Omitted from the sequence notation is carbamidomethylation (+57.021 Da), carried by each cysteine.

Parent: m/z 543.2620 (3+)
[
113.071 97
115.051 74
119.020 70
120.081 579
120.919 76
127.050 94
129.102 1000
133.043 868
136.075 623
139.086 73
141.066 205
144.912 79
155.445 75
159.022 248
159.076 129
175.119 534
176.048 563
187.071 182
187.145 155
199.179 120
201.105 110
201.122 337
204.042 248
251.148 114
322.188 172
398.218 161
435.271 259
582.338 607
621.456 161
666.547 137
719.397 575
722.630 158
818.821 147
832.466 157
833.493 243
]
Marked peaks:
- 133.04: immonium C(cam)
- 136.08: immonium Y
- 582.34: y4
- 120.08: immonium F
- 719.40: y5
- 176.05: a1
- 175.12: y1
- 435.27: y3
- 204.04: b1
- 187.07: int GE
- 322.19: y2
- 398.22: int LHF
- 159.08: int GE-CO
- 251.15: int LH
Likeliest peptide: [Carbamyl]-CGEDYKLHFIFR
ID confidence: confident, 99%
Other possibilities: none
Precursor mass error: +1.8 ppm
Precursor neutral mass: 1626.764 Da

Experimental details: Organism of origin: Homo sapiens. For digestion, trypsin was used. Dissociation method: HCD.